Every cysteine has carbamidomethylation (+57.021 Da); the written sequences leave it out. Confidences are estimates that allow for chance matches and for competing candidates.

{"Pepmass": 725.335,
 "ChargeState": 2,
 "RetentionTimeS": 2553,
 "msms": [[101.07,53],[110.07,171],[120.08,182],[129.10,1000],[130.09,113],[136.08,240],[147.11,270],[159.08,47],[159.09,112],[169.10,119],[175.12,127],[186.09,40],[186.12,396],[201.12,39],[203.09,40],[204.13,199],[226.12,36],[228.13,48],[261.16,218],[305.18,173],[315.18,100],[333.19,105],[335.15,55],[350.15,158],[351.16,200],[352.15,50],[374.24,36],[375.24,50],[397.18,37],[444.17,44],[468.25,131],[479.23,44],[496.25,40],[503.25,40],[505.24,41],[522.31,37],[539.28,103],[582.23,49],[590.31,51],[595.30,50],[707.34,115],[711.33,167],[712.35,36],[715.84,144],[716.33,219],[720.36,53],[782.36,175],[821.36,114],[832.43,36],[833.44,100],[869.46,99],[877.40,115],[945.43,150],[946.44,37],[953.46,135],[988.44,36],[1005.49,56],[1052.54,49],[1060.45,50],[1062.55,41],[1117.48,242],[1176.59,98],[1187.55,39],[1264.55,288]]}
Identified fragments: 147.11 -> y1, 204.13 -> y2, 305.18 -> y3, 468.25 -> y4, 539.28 -> y5, 711.33 -> y7, 782.36 -> y8, 945.43 -> y9, 1060.45 -> y10, 1117.48 -> y11, 1264.55 -> y12, 186.12 -> b2, 333.19 -> b3, 505.24 -> b5, 129.10 -> y1-H2O, 130.09 -> y1-NH3, 169.10 -> b2-NH3, 315.18 -> b3-H2O, 716.33 -> prec-H2O++, 159.08 -> internal TG, 120.08 -> F immonium, 136.08 -> Y immonium
Peptide candidates:
- GKFGDYAGDAYTGK 0.99
Chemical formula: C65H92N16O22 | Theoretical neutral mass: 1448.6572 Da | Intensity explained: 59% | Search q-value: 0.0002

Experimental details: The digest was prepared with trypsin.